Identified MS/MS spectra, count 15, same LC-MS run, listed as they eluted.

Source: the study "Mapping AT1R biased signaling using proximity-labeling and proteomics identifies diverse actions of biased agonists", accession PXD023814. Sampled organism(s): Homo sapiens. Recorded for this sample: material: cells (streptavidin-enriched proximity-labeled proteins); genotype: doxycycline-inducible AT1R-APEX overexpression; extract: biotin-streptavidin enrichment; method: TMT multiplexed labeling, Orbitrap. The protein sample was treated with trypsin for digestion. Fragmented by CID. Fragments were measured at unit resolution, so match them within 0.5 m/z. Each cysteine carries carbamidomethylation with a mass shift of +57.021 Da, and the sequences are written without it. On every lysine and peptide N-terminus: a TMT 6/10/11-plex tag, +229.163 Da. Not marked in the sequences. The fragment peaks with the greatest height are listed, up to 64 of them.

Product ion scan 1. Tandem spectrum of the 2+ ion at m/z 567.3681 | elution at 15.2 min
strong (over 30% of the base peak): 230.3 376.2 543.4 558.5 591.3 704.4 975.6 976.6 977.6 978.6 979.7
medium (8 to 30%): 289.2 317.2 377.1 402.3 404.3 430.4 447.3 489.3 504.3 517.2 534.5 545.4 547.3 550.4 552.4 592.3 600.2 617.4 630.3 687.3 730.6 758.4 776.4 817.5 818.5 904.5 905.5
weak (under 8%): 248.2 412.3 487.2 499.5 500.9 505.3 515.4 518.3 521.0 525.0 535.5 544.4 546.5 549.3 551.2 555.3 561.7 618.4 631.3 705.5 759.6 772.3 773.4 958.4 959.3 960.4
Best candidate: TVLSGAK - very likely; ISIGSAK - long shot
More than one sequence is compatible with the scan.
Precursor error: -0.4 ppm
Fragment assignments, taking the likeliest candidate:
y1	376.2
y1 isotope	377.1
a2 or y6^2+	402.3
b2-H2O	412.3
b2	430.4
y2	447.3
y3-NH3	487.2
y3	504.3
y3 isotope	505.3
a3	515.4
b3	543.4
b3 isotope	544.4
p-H2O^2+	558.5
y4	591.3
y4 isotope	592.3
b4	630.3
b4 isotope	631.3
b5	687.3
y5	704.4
y5 isotope	705.5
b6	758.4
b6 isotope	759.6

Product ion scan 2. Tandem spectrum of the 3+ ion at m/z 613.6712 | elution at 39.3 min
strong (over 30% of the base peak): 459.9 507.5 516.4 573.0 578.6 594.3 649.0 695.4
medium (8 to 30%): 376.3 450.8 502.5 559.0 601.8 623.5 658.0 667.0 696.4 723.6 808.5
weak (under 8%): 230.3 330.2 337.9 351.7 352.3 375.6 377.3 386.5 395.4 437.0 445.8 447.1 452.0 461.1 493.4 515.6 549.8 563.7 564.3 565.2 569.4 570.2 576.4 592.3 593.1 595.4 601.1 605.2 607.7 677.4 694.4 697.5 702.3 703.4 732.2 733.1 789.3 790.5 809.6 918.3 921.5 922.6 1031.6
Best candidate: MFGHSEIITSMK - near certain
Precursor error: +4.4 ppm
Fragment assignments:
y1	376.3
y1 isotope	377.3
b5^2+	395.4
b6-H2O^2+	450.8
b6^2+	459.9
b7-H2O^2+ or y2	507.5
b7^2+	516.4
b8-H2O^2+	563.7
b8^2+	573.0
y3	594.3
y3 isotope	595.4
p-H2O^3+	607.7
b9^2+	623.5
b10-H2O^2+ or y10-NH3^2+	658.0
b10^2+	667.0
y4	695.4
y4 isotope	696.4
b4	702.3
b4 isotope	703.4
b11-H2O^2+	723.6
b11^2+	732.2
y5	808.5
y5 isotope	809.6
y6	921.5
y6 isotope	922.6

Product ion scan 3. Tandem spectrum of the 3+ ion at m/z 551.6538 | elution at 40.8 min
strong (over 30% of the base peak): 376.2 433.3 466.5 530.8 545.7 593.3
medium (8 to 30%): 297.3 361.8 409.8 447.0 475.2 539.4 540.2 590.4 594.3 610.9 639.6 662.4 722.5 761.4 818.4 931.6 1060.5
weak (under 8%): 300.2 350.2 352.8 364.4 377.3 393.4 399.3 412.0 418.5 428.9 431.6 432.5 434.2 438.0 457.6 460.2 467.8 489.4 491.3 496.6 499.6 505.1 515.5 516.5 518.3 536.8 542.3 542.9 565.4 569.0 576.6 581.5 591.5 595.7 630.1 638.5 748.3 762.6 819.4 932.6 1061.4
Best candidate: YVVAVGLECGK - near certain
Precursor error: +1.4 ppm
Fragment assignments:
y3^2+	297.3
y4^2+	361.8
y1	376.2
y1 isotope	377.3
y2	433.3
y2 isotope	434.2
y6^2+	447.0
b7^2+	466.5
b8^2+	530.8
p-H2O^3+	545.7
y9^2+	581.5
y3	593.3
y3 isotope	594.3
b9^2+	610.9
b10^2+	639.6
b4	662.4
y4	722.5
b5	761.4
b5 isotope	762.6
b6 or y5-NH3	818.4
b7	931.6
b7 isotope	932.6
b8	1060.5
b8 isotope	1061.4

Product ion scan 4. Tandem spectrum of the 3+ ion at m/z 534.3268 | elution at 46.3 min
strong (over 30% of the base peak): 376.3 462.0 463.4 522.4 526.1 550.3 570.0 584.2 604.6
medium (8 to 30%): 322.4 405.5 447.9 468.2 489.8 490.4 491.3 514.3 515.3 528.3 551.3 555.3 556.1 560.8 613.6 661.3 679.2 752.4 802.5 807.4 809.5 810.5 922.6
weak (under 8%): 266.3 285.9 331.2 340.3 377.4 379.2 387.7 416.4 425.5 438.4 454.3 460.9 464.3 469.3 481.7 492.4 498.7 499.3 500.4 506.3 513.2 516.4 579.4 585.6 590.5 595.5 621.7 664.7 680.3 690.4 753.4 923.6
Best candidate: LQLPAGLESSK - near certain
Precursor error: -1.0 ppm
Fragment assignments:
y1	376.3
y1 isotope	377.4
b6^2+	405.5
y6^2+	425.5
b2-NH3	454.3
y7^2+	460.9
b7^2+	462.0
y2	463.4
y2 isotope	464.3
b8^2+	526.1
p-H2O^3+	528.3
y3	550.3
y3 isotope	551.3
b9-H2O^2+	560.8
b9^2+	570.0
b3	584.2
b10-H2O^2+	604.6
b10^2+	613.6
y4-H2O	661.3
y4	679.2
y4 isotope	680.3
b5	752.4
b5 isotope	753.4
b6	809.5
b6 isotope	810.5
b7	922.6
b7 isotope	923.6

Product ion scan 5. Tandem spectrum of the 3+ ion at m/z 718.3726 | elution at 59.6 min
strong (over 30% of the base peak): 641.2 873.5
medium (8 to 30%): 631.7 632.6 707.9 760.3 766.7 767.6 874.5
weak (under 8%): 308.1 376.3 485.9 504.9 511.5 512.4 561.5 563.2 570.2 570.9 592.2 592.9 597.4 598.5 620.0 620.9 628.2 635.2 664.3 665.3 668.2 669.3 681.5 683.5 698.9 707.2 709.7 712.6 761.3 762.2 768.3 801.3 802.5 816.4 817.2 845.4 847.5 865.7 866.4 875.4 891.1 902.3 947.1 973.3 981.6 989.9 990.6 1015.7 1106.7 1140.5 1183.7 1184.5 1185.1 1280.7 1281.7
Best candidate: GYFYIPPLATHTICDR - near certain
Precursor error: -0.9 ppm
Fragment assignments:
y4	563.2
b3	597.4
y11-H2O^2+	631.7
y11^2+	641.2
y5	664.3
y5 isotope	665.3
b4	760.3
b4 isotope	761.3
y6	801.3
b5	873.5
b5 isotope	874.5
y7	902.3
y8	973.3
y10	1183.7
y10 isotope	1184.5
y11	1280.7

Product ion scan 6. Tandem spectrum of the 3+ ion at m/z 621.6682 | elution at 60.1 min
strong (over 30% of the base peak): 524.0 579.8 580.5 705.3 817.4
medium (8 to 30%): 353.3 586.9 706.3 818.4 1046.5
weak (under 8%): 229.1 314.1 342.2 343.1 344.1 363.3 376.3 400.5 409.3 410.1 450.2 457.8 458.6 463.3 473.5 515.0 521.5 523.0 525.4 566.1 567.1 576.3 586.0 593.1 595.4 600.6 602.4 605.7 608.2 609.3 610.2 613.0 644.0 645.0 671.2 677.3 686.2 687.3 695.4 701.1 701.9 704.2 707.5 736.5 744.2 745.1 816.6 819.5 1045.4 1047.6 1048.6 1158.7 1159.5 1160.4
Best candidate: LMETIPMIPSASTSR - near certain
Precursor error: -0.9 ppm
Fragment assignments:
y7^2+	353.3
y4	450.2
y10^2+	524.0
b8^2+	579.8
y11^2+	580.5
b4	704.2
y7	705.3
y7 isotope	706.3
b5	817.4
b7	1045.4
y10	1046.5
y10 isotope	1047.6
b8	1158.7

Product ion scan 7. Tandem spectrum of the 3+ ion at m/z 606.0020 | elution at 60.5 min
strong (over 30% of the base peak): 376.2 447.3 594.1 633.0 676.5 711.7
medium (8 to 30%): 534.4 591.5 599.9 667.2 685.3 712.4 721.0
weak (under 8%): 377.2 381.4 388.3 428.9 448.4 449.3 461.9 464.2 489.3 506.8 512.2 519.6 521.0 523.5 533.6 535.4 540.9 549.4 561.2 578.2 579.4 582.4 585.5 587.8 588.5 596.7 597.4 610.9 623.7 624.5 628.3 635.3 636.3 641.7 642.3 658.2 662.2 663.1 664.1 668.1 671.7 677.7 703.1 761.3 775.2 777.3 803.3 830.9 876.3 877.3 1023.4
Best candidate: DVFGLDFGTTSAK - near certain
Precursor error: +1.2 ppm
Fragment assignments:
y1	376.2
y1 isotope	377.2
y2	447.3
y2 isotope	448.4
y3	534.4
y3 isotope	535.4
b8^2+	540.9
b9^2+ or b3	591.5
p-H2O^3+	599.9
b10-H2O^2+	633.0
y4	635.3
y4 isotope	636.3
b11-H2O^2+	676.5
b11^2+	685.3
b12-H2O^2+	711.7
b12^2+	721.0
b5	761.3
b6	876.3
b6 isotope	877.3
b7	1023.4

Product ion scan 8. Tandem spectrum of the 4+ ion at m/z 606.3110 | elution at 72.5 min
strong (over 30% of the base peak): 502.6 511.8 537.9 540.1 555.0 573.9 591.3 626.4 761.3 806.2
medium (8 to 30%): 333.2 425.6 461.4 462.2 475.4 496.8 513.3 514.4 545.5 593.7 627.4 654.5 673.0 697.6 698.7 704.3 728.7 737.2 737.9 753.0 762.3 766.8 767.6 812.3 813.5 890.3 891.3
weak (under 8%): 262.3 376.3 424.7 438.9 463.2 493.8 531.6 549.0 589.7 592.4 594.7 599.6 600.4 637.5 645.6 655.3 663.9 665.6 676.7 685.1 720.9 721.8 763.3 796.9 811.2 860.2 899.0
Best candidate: VAILWHEMWHEGLEEASR - near certain
Precursor error: +1.9 ppm
Fragment assignments:
y3	333.2
y4	462.2
y4 isotope	463.2
b6^2+	475.4
b10^3+	511.8
b3	513.3
y13^3+	537.9
b7^2+	540.1
b11^3+	555.0
b12^3+	573.9
y5	591.3
y5 isotope	592.4
b4	626.4
b4 isotope	627.4
b14^3+	654.5
y11^2+	673.0
y17^3+ or b9^2+	698.7
y6	704.3
y12^2+	737.2
y7	761.3
y7 isotope	762.3
b10^2+	766.8
y13^2+	806.2
y8	890.3
y8 isotope	891.3
y14^2+	899.0

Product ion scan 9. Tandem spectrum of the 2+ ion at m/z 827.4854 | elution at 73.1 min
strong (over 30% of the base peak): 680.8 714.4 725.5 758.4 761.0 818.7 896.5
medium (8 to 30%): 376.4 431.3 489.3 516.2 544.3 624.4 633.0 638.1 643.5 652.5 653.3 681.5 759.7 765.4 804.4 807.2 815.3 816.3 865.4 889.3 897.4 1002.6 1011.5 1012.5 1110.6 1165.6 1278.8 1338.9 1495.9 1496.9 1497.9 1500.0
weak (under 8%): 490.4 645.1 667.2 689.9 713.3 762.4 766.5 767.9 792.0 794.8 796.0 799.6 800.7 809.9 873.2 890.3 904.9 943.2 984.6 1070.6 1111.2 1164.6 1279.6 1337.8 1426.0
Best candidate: SNIVDMLYLK - near certain
Precursor error: -0.9 ppm
Fragment assignments:
y1	376.4
b2	431.3
y2	489.3
a3	516.2
b3	544.3
b4	643.5
y3	652.5
y3 isotope	653.3
b5	758.4
y4	765.4
y4 isotope	766.5
p-H2O^2+	818.7
b6	889.3
b6 isotope	890.3
y5	896.5
y5 isotope	897.4
b7-H2O	984.6
b7	1002.6
y6	1011.5
y6 isotope	1012.5
y7	1110.6
b8	1165.6
b9	1278.8
y9	1337.8

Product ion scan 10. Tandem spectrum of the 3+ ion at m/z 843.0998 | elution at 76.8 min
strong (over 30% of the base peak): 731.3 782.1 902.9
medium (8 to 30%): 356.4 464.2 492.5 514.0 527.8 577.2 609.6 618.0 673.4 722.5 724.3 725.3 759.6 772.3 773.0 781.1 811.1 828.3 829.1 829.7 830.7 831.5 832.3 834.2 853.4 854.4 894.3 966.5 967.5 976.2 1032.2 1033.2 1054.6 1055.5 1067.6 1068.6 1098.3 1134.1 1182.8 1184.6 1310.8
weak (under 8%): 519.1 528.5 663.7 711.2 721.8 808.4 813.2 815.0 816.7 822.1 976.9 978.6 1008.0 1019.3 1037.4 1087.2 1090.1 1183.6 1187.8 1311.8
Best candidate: LRPDANSAYQDTLEFLMASR - near certain
Precursor error: +1.4 ppm
Fragment assignments:
b4^2+	356.4
y4	464.2
b7^2+	492.5
b8^2+	527.8
y5	577.2
b9^2+	609.6
b10^2+	673.4
b4	711.2
b11-H2O^2+	721.8
y6	724.3
b11^2+	731.3
y14^2+	816.7
b13-H2O^2+	829.1
y7	853.4
y7 isotope	854.4
b14^2+	902.9
y8 or y17^2+	966.5
b15^2+	976.2
b8-NH3	1037.4
b8	1054.6
b8 isotope	1055.5
y9	1067.6
y9 isotope	1068.6
b17^2+	1098.3
y11	1310.8
y11 isotope	1311.8

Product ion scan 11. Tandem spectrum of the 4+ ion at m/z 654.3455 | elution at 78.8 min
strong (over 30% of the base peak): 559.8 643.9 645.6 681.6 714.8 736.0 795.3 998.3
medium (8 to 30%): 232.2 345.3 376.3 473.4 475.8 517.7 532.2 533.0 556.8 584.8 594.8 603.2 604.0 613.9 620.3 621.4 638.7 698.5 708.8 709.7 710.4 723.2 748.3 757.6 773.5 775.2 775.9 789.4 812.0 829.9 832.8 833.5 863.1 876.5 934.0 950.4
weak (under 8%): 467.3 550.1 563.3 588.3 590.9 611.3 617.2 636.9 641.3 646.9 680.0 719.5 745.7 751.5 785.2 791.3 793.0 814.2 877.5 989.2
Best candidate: QGVLHLLQSVNMDSDQFQLGR - near certain
Precursor error: -0.3 ppm
Fragment assignments:
y2	232.2
y3	345.3
y4	473.4
y8^2+	475.8
b8^2+	559.8
y5-NH3 or b9^2+	603.2
y5	620.3
y5 isotope	621.4
b10-H2O^2+	643.9
y11-H2O^2+	646.9
b11^2+	710.4
y6	748.3
b12^2+	775.9
b13^2+	832.8
b14^2+	876.5
b15^2+	934.0
y8	950.4
b16-H2O^2+	989.2
b16^2+	998.3

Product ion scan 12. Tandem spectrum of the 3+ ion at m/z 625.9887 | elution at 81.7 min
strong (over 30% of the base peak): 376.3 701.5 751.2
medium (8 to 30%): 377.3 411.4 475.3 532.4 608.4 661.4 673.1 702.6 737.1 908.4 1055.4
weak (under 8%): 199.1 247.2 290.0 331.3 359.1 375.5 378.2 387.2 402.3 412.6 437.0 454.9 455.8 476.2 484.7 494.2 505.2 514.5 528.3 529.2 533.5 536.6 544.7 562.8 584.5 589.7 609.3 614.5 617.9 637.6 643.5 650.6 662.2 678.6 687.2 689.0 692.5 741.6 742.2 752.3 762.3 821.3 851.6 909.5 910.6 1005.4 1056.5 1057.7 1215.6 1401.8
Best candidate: VWDMFFCEGVK - near certain
Precursor error: -1.2 ppm
Fragment assignments:
y1	376.3
y1 isotope	377.3
y5-H2O^2+	402.3
y5^2+	411.4
b5^2+	454.9
y2	475.3
y2 isotope	476.2
y6^2+	484.7
b6^2+	528.3
y3	532.4
y3 isotope	533.5
b7^2+	608.4
y4	661.4
b8^2+	673.1
b9^2+	701.5
b10^2+	751.2
b5	908.4
b5 isotope	909.5
b6	1055.4
b6 isotope	1056.5
b7	1215.6

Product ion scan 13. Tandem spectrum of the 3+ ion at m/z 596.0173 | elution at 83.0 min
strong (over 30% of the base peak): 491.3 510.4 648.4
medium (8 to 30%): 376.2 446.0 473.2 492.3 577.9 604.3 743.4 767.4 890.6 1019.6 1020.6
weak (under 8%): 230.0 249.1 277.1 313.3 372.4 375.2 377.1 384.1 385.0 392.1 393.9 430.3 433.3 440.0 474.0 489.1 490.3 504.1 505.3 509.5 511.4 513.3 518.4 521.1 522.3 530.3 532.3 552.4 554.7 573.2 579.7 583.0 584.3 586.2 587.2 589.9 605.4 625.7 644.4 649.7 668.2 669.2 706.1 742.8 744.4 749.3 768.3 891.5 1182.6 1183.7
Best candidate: SLTLVFEYLDK - near certain
Precursor error: -1.6 ppm
Fragment assignments:
b5^2+	372.4
y1	376.2
y1 isotope	377.1
b2	430.3
b6^2+	446.0
y2-H2O	473.2
y2-H2O isotope	474.0
y2	491.3
y2 isotope	492.3
b7^2+	510.4
y6^2+	522.3
y3-H2O	586.2
y3	604.3
y3 isotope	605.4
b4	644.4
b9^2+	648.4
b5	743.4
b5 isotope	744.4
y4-H2O	749.3
y4	767.4
y4 isotope	768.3
b6	890.6
b6 isotope	891.5
b7	1019.6
b7 isotope	1020.6
b8	1182.6
b8 isotope	1183.7

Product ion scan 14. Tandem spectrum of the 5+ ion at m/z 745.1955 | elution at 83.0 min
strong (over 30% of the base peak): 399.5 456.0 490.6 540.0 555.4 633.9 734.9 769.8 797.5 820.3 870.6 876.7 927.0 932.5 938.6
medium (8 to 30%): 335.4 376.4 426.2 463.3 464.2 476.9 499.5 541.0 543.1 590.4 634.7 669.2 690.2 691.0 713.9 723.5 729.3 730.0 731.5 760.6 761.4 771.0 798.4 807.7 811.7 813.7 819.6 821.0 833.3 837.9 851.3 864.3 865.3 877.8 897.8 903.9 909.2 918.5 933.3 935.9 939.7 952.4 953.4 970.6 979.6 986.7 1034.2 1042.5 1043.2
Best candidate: ILVNQLSVDDVNVLTCATGTLSNLTCNNSK - near certain
Precursor error: -0.6 ppm
Fragment assignments:
y1	376.4
y2	463.3
b3	555.4
y8^2+	590.4
y9^2+	633.9
b5	797.5
y5-H2O	833.3
y5	851.3
b15^2+	927.0
y15^2+	935.9
y6	952.4
b7-H2O	979.6
y17^2+ or b17^2+	1042.5

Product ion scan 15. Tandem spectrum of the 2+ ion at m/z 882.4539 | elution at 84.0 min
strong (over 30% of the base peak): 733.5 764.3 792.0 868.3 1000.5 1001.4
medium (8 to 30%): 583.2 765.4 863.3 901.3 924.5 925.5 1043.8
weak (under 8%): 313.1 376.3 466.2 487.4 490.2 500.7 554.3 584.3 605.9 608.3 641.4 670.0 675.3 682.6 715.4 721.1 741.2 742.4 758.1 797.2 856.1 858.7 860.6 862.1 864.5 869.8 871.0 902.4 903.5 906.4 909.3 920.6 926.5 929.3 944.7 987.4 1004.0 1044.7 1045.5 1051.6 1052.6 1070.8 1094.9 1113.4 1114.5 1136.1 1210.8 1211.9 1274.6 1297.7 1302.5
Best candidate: MEPQWVPISWVY - near certain
Precursor error: -1.3 ppm
Fragment assignments:
b2	490.2
y4	554.3
b4	715.4
y6	764.3
y6 isotope	765.4
y7	863.3
y7 isotope	864.5
b5	901.3
b5 isotope	902.4
b6	1000.5
b6 isotope	1001.4
y10	1274.6
b9	1297.7